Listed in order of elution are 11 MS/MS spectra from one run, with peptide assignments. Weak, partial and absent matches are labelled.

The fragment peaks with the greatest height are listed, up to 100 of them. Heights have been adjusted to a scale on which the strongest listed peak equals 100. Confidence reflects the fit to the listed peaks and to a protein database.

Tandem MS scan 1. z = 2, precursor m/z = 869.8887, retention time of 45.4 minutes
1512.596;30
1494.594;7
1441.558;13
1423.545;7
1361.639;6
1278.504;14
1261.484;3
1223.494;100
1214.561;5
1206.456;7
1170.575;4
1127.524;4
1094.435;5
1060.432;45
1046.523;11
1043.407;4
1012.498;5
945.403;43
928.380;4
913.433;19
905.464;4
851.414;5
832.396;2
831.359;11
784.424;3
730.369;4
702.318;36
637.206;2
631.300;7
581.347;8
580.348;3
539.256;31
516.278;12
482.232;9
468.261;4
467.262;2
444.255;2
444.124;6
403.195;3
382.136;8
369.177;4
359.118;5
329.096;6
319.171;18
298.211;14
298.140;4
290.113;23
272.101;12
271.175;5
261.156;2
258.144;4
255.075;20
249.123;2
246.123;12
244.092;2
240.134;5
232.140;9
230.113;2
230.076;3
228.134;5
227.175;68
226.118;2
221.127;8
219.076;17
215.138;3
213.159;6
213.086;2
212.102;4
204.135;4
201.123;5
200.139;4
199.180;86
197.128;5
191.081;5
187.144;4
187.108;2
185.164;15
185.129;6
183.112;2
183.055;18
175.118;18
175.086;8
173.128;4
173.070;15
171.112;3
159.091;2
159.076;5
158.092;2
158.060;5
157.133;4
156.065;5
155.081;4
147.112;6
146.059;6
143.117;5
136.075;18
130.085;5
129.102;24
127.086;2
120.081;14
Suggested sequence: LIAW(diox)YDNEYGYSGR
Chance of being right: 90%
PTMs: dioxidation on W4; Precursor mass error: -0.4 ppm; Order not fixed by the main ion series: none
Fragment ions: 136.075 is immonium Y, 157.133 is int(IA-CO), 158.092 is y1-NH3+, 159.091 is immonium W, 175.118 is y1+, 185.129 is int(IA), 199.180 is a2+, 227.175 is b2+, 230.076 is int(DN), 232.140 is y2+, 244.092 is int(NE), 290.113 is int(AW(diox)), 298.211 is b3+, 319.171 is y3+, 359.118 is int(DNE), 382.136 is int(W(diox)Y), 403.195 is int(IAW(diox)), 482.232 is y4+, 516.278 is b4+, 539.256 is y5+, 702.318 is y6+, 831.359 is y7+, 928.380 is y8-NH3+, 945.403 is y8+, 1043.407 is y9-NH3+, 1060.432 is y9+, 1206.456 is y10-NH3+, 1223.494 is y10+, 1423.545 is y11-H2O+, 1441.558 is y11+, 1494.594 is y12-H2O+, 1512.596 is y12+

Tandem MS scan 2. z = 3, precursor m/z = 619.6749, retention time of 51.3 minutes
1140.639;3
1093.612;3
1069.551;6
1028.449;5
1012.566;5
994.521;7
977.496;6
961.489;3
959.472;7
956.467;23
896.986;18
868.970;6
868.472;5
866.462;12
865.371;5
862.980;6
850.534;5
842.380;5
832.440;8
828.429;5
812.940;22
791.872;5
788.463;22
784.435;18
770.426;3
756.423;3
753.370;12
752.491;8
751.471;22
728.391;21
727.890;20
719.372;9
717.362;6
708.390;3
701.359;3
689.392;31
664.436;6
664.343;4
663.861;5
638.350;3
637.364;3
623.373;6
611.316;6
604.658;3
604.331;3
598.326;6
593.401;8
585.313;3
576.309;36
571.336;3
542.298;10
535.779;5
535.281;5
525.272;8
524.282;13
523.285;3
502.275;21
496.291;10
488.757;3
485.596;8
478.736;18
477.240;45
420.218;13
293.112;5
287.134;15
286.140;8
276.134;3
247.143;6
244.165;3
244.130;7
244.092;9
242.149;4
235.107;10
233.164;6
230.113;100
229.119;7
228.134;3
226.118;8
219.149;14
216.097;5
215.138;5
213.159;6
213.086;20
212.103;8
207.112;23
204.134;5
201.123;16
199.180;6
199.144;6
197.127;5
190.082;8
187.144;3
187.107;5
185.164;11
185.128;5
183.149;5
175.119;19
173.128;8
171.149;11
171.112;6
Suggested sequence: LDKADINE(cam)IVLVGGSTR
Chance of being right: 60%
Alternatives: (cam)-LDKADINEIVLVGGSTR (confidence 15%)
Same sequence; the site is what is uncertain.
Fragment ions under the best match: 175.119 is y1+, 201.123 is a2+, 229.119 is b2+, 420.218 is y4+, 477.240 is y5+, 478.736 is b8++, 535.281 is b9++, 535.779 is b9++ isotope, 576.309 is y6+, 638.350 is b6-H2O+, 689.392 is y7+, 753.370 is b7-NH3+, 788.463 is y8+, 956.467 is b8+, 1069.551 is b9+

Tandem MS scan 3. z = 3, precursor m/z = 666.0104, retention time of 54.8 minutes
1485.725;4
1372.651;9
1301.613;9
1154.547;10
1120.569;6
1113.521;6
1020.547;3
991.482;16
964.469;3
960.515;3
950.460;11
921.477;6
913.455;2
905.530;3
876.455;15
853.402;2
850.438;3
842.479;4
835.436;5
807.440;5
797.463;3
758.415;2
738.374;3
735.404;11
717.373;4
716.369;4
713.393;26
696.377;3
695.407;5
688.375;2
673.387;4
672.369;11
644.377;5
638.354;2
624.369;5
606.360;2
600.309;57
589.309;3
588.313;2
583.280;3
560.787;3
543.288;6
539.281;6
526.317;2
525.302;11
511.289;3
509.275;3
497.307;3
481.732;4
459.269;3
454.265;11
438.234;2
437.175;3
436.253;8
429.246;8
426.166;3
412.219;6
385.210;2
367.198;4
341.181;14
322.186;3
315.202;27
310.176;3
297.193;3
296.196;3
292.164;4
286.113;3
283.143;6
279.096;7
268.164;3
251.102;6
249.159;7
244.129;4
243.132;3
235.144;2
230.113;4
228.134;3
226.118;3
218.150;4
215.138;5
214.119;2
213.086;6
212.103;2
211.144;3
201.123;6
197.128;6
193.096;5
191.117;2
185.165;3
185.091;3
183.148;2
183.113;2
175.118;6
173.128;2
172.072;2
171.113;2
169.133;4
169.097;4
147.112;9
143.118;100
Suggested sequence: (cam)-IPDKLAFYDYIGNNPAK
Chance of being right: 85%
PTMs: carbamidomethylation on the N-terminus; Precursor mass error: -0.4 ppm; Order not fixed by the main ion series: D3-K4
Fragment ions: 143.118 is a1+, 147.112 is y1+, 169.097 is int(PA), 171.113 is b1+, 172.072 is int(GN), 185.091 is int(PD-CO), 201.123 is y2-NH3+, 212.103 is int(NP), 213.086 is int(PD), 218.150 is y2+, 244.129 is int(DK), 251.102 is int(YD-CO), 268.164 is b2+, 279.096 is int(YD), 286.113 is int(GNN), 297.193 is y3-H2O+, 315.202 is y3+, 341.181 is int(PDK), 412.219 is y4-NH3+, 426.166 is int(FYD), 429.246 is y4+, 454.265 is int(PDKL), 511.289 is b4+, 525.302 is int(PDKLA), 543.288 is y5+, 560.787 is b9++, 583.280 is y6-NH3+, 600.309 is y6+, 606.360 is b5-H2O+, 624.369 is b5+, 672.369 is int(PDKLAF), 695.407 is b6+, 713.393 is y7+, 842.479 is b7+, 876.455 is y8+, 913.455 is y16++, 991.482 is y9+, 1120.569 is b9+, 1154.547 is y10+, 1301.613 is y11+, 1372.651 is y12+, 1485.725 is y13+

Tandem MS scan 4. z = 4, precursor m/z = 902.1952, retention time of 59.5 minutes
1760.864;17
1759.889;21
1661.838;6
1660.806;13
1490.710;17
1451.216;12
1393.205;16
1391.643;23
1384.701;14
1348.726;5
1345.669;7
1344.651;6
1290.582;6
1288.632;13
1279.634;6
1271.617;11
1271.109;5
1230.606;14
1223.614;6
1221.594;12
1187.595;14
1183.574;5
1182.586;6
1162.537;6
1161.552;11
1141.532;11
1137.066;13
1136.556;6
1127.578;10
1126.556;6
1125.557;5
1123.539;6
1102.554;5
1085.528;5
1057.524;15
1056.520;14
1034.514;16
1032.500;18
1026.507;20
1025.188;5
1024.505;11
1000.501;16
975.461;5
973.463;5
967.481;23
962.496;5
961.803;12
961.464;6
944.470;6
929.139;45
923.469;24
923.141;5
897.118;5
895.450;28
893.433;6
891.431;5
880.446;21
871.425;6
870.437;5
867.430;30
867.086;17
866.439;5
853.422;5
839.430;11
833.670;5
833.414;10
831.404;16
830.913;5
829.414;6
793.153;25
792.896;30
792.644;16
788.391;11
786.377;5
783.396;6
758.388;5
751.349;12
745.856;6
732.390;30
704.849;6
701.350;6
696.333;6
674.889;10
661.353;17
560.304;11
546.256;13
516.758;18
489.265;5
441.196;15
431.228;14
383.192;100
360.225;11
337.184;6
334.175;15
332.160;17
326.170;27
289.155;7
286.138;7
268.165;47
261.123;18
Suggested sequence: GIYPAVD(cam)PLDSTSTMLQVGIVTEEHYATAENVK
Chance of being right: 45%
Alternatives: GIYPAVDPLD(cam)STSTMLQVGIVTEEHYATAENVK (confidence 15%); GIYPAVDPLDSTSTM(cam)LQVGIVTEEHYATAENVK (confidence 5%)
Same sequence; the site is what is uncertain.
Fragment ions under the best match: 268.165 is int(PAV), 326.170 is int(PLD), 332.160 is int(YPA), 334.175 is b3+, 360.225 is y3+, 383.192 is int(D(cam)PL), 431.228 is b4+, 489.265 is y4+, 516.758 is y9++, 560.304 is y5+, 661.353 is y6+, 696.333 is y12++, 732.390 is y7+, 745.856 is y13++, 830.913 is y15++, 870.437 is b8+, 871.425 is y16-H2O++, 880.446 is y16++, 895.450 is y8+, 944.470 is y17++, 1032.500 is y9+, 1057.524 is y19-H2O++, 1161.552 is y10+, 1183.574 is y32+++, 1290.582 is y11+, 1391.643 is y12+, 1490.710 is y13+, 1660.806 is y15+, 1759.889 is y16+

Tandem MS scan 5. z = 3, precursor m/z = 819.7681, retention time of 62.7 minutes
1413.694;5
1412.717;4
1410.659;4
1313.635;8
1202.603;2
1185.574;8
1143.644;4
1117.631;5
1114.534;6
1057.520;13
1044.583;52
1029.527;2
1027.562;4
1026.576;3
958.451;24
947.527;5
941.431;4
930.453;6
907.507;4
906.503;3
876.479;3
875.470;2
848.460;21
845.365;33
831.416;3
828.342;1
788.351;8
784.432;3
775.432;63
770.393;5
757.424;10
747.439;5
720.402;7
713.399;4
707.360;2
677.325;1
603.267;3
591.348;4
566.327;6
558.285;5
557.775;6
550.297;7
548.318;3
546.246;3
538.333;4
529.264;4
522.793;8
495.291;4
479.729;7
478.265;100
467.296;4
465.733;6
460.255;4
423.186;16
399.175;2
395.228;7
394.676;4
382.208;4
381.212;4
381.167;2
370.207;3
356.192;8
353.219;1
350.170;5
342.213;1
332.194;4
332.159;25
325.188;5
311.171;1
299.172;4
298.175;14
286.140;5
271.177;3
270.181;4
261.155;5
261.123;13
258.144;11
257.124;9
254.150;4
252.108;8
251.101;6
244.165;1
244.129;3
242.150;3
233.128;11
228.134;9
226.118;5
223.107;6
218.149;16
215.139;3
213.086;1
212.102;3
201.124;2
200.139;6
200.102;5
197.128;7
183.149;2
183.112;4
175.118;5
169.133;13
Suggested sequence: HNFFGGQGIVGAQVPVGAGLAFANK with an M+1 precursor
Chance of being right: 99%
PTMs: none; Order not fixed by the main ion series: H1-N2, G6-Q7, G17-A18, G19-L20, A21-F22, N24-K25
Fragment ions: 228.134 is int(VGA), 242.150 is int(AGL), 244.129 is y2-NH3+, 252.108 is b2+, 254.150 is int(PVG), 257.124 is int(GAQ), 261.155 is y2+, 270.181 is int(GIV), 299.172 is int(QGI), 325.188 is int(QVP), 332.194 is y3+, 353.219 is int(VPVG), 356.192 is int(GQGI), 381.167 is b3-H2O+, 382.208 is int(PVGAG), 394.676 is b7++, 399.175 is b3+, 423.186 is b8++, 479.729 is b9++, 495.291 is int(PVGAGL), 522.793 is y11++, 529.264 is b10++, 546.246 is b4+, 550.297 is y5+, 557.775 is b11++, 603.267 is b5+, 720.402 is y7+, 788.351 is b7+, 828.342 is b8-NH3+, 845.365 is b8+, 848.460 is y9+, 930.453 is a9+, 941.431 is b9-NH3+, 947.527 is y10+, 958.451 is b9+, 1027.562 is y11-NH3+, 1029.527 is a10+, 1044.583 is y11+, 1057.520 is b10+, 1114.534 is b11+, 1143.644 is y12+, 1185.574 is b12+, 1313.635 is b13+, 1412.717 is b14+

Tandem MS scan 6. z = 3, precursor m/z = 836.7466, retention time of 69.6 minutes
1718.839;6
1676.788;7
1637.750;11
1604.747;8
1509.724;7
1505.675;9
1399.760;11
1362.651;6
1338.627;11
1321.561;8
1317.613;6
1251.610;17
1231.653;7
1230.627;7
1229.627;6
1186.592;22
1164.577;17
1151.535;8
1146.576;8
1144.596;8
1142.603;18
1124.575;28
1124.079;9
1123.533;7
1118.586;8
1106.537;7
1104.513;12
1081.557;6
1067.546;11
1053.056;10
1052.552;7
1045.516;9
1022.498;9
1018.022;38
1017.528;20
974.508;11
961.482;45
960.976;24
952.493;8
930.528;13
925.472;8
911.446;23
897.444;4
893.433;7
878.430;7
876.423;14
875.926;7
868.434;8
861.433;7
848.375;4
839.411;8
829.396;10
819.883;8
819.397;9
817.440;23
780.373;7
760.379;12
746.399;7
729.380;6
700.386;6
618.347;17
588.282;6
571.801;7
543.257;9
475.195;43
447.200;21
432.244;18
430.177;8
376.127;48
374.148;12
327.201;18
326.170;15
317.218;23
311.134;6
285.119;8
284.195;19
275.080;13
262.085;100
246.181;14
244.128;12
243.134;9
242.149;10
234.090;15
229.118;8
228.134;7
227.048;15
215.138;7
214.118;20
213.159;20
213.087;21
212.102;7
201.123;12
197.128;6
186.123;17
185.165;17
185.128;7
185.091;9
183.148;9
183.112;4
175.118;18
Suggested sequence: TC(cam)NVIVAIEEQSPDIAQSVDAVK, carrying a sodium ion in place of a proton (+21.982 Da) at an undetermined site
Chance of being right: 90%
Fragment ions: 234.090 is a2+, 246.181 is y2+, 262.085 is b2+, 284.195 is int(IVA), 317.218 is y3+, 326.170 is int(PDI), 327.201 is int(NVI), 374.148 is int(C(cam)NV), 376.127 is b3+, 432.244 is y4+, 447.200 is a4+, 475.195 is b4+, 571.801 is y11++, 588.282 is b5+, 618.347 is y6+, 729.380 is y7-NH3+, 746.399 is y7+, 817.440 is y8+, 819.397 is y15++, 875.926 is y16++, 911.446 is y17++, 930.528 is y9+, 960.976 is y18++, 961.482 is y18++ isotope, 1017.528 is y19++, 1018.022 is y19++ isotope, 1124.079 is y21++, 1124.575 is y11-H2O+, 1142.603 is y11+, 1151.535 is b10+, 1229.627 is y12+, 1230.627 is y12+ isotope, 1637.750 is y15+

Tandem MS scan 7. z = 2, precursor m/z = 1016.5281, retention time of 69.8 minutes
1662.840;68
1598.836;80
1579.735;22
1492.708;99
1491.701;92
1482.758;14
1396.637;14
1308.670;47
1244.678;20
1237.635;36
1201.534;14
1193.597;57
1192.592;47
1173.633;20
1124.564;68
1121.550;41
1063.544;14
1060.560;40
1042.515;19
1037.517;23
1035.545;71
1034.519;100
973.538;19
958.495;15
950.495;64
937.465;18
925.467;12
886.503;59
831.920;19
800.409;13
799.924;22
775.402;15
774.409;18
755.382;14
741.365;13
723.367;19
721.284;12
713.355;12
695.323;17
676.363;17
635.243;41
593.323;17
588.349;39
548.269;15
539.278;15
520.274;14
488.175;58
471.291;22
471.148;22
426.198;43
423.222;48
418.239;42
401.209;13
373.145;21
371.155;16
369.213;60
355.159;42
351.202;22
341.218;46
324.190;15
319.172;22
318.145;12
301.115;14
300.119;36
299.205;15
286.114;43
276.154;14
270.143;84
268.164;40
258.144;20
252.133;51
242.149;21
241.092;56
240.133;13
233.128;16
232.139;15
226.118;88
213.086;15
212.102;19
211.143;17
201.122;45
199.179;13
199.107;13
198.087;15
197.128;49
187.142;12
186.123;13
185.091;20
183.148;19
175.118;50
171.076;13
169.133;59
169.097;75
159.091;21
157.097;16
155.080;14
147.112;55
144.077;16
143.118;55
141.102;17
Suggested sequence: VPATPQEALSSPLM(ox)GLFEK with an M+1 precursor
Chance of being right: 95%
PTMs: oxidation on M14; Order not fixed by the main ion series: V1-P2, P5-E7, P12-M14, G15-L16
Fragment ions: 147.112 is y1+, 169.133 is a2+, 197.128 is b2+, 252.133 is int(PAT-H2O), 258.144 is y2-H2O+, 268.164 is b3+, 270.143 is int(PAT), 276.154 is y2+, 318.145 is int(LM(ox)G), 341.218 is a4+, 351.202 is b4-H2O+, 355.159 is int(PQE), 369.213 is b4+, 423.222 is y3+, 426.198 is int(PQEA), 539.278 is int(PQEAL), 593.323 is y5+, 676.363 is y6-CH4SO+, 723.367 is b7+, 799.924 is y15-CH4SO++, 831.920 is y15++, 886.503 is y8-CH4SO+, 950.495 is y8+, 1037.517 is y9+, 1060.560 is y10-CH4SO+, 1063.544 is b11-H2O+, 1124.564 is y10+, 1237.635 is y11+, 1244.678 is y12-CH4SO+, 1308.670 is y12+, 1598.836 is y15-CH4SO+, 1662.840 is y15+

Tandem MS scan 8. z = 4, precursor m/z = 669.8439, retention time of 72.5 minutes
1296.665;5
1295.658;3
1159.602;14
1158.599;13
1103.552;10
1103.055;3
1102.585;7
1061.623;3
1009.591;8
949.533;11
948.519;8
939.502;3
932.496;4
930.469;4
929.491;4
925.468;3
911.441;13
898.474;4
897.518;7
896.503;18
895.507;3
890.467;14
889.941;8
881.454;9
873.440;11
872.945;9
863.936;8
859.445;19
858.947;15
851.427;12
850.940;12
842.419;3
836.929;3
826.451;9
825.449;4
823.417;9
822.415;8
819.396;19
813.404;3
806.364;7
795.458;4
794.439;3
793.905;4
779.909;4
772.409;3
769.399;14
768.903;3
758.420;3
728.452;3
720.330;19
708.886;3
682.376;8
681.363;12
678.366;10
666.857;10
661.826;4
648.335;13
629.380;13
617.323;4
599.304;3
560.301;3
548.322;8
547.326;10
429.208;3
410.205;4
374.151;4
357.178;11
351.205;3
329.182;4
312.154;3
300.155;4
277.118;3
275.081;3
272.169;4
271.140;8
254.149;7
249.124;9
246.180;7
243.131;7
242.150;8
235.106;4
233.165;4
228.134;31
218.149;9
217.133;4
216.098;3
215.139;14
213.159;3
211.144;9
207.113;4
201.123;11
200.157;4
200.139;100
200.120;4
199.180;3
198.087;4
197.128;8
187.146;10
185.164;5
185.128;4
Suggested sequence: ASLTVGNVLPLSAVPEGTIVC(cam)NVEAK + a calcium ion in place of two protons (+37.947 Da) (site open)
Chance of being right: 40%
Fragment ions: 200.139 is y2-H2O+, 201.123 is y2-NH3+, 218.149 is y2+, 254.149 is b3-H2O+, 329.182 is y3-H2O+, 410.205 is y7++, 560.301 is y5+, 720.330 is y6+, 806.364 is y15++, 819.396 is y7+, 911.441 is y17++, 932.496 is y8+, 1103.055 is y21++

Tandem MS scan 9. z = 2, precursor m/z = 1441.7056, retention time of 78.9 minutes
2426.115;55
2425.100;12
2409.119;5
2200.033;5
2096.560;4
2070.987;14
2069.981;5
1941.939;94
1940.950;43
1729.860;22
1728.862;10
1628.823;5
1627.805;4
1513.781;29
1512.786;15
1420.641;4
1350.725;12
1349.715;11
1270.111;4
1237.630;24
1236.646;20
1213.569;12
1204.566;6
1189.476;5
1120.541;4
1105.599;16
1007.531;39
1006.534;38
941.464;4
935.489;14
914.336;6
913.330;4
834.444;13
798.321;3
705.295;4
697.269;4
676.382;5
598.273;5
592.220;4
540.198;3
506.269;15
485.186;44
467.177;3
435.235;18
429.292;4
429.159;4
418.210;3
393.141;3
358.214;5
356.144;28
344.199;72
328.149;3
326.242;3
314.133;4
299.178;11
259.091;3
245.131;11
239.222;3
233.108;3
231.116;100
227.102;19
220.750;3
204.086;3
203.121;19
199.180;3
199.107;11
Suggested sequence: VMLLPEEEPDTDYIMVATGTGIAPYR with an M+1 precursor
Chance of being right: 99%
PTMs: none; Order not fixed by the main ion series: V1-M2, P5-E7, P9-D10, G19-T20, G21-I22, P24-R26
Fragment ions: 199.107 is int(PE-CO), 203.121 is a2+, 227.102 is int(PE), 231.116 is b2+, 245.131 is int(ML), 259.091 is int(EE), 314.133 is int(PDT), 344.199 is b3+, 356.144 is int(PEE), 358.214 is int(MLL), 418.210 is y3-NH3+, 429.159 is int(PDTD), 435.235 is y3+, 485.186 is int(PEEE), 506.269 is y4+, 592.220 is int(PDTDY), 676.382 is y6+, 697.269 is int(PEEEPD), 834.444 is y8+, 935.489 is y9+, 941.464 is b8+, 1006.534 is y10+, 1007.531 is y10+ isotope, 1105.599 is y11+, 1204.566 is y22-NH3++, 1236.646 is y12+, 1349.715 is y13+, 1350.725 is y13+ isotope, 1512.786 is y14+, 1513.781 is y14+ isotope, 1627.805 is y15+, 1728.862 is y16+, 1729.860 is y16+ isotope, 1940.950 is y18+, 1941.939 is y18+ isotope, 2069.981 is y19+, 2070.987 is y19+ isotope, 2425.100 is y22+, 2426.115 is y22+ isotope

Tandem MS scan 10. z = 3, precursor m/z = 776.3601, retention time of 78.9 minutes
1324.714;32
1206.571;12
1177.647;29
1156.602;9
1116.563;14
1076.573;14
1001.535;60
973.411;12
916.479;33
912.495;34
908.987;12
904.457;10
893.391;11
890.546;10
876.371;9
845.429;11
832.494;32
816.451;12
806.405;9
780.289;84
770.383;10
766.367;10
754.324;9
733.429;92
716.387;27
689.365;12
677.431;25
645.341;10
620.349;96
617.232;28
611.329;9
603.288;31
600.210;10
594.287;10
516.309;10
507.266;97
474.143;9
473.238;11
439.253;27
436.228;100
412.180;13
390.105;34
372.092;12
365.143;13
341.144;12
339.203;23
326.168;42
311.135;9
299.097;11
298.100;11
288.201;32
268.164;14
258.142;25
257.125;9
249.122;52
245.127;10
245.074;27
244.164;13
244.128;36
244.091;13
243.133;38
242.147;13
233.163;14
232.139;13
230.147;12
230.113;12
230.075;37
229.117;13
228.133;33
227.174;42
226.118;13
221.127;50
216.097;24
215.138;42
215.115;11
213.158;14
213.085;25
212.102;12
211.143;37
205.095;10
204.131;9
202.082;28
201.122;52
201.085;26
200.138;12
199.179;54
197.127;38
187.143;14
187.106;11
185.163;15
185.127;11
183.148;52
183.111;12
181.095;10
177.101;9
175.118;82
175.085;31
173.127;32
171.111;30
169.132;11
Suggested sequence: (cam)-DGC(cam)LNYIDENDEVLIAGFGR
Chance of being right: 40%
Alternatives: D(cam)GC(cam)LNYIDENDEVLIAGFGR (confidence 30%)
Same sequence; the site is what is uncertain.
Fragment ions under the best match: 175.118 is y1+, 202.082 is a2+, 215.115 is y2-NH3+, 230.075 is b2+, 232.139 is y2+, 242.147 is int(IAG), 372.092 is b3-H2O+, 390.105 is b3+, 436.228 is y4+, 474.143 is int(DEND), 507.266 is y5+, 600.210 is b5-NH3+, 617.232 is b5+, 620.349 is y6+, 733.429 is y7+, 780.289 is b6+, 832.494 is y8+, 893.391 is b7+, 1076.573 is y10+

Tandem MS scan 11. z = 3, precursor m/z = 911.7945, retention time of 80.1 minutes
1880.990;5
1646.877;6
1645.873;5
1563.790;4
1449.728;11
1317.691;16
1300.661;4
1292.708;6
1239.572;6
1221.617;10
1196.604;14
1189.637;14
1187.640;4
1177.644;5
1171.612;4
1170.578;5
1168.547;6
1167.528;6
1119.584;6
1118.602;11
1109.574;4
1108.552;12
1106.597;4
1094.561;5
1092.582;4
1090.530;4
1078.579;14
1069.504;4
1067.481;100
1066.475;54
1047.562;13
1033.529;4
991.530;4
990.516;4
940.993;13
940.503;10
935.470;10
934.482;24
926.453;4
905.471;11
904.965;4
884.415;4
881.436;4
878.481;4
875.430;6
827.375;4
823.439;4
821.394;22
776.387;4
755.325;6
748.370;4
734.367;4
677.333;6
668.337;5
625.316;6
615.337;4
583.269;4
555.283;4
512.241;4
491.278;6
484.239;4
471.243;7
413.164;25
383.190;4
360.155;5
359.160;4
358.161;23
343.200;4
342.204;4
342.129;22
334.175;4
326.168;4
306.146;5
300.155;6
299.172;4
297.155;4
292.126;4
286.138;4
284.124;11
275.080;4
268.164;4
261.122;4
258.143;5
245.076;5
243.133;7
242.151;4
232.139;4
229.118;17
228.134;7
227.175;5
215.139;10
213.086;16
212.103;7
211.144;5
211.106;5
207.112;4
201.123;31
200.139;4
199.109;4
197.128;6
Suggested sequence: (fo)-SINPDEAVAYGATVQAAILSGADKSEK
Chance of being right: 65%
Alternatives: S(fo)INPDEAVAYGATVQAAILSGADKSEK (confidence 10%)
Same sequence; the site is what is uncertain.
Fragment ions under the best match: 201.123 is a2+, 211.106 is b2-H2O+, 229.118 is b2+, 242.151 is int(AVA), 258.143 is y2-H2O+, 299.172 is int(VQA), 300.155 is int(EAV), 334.175 is int(VAY), 342.129 is int(PDE), 413.164 is int(PDEA), 491.278 is y4+, 583.269 is int(PDEAVA), 677.333 is y6+, 734.367 is y7+, 755.325 is b7+, 821.394 is y8+, 823.439 is y17++, 904.965 is y18++, 934.482 is y9+, 940.503 is y19++, 1047.562 is y10+, 1118.602 is y11+, 1171.612 is y12-H2O+, 1189.637 is y12+, 1300.661 is y13-NH3+, 1317.691 is y13+, 1645.873 is y17+, 1646.877 is y17+ isotope

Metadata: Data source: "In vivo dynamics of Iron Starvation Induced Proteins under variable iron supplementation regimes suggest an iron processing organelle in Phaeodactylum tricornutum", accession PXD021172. The sample was sourced from Phaeodactylum tricornutum. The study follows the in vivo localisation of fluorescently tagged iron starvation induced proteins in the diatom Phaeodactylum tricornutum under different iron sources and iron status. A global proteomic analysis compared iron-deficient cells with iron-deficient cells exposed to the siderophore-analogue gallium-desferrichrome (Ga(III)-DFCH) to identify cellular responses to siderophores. Sample details: material: cells. The protease here was trypsin. Source instrument: Q Exactive Plus.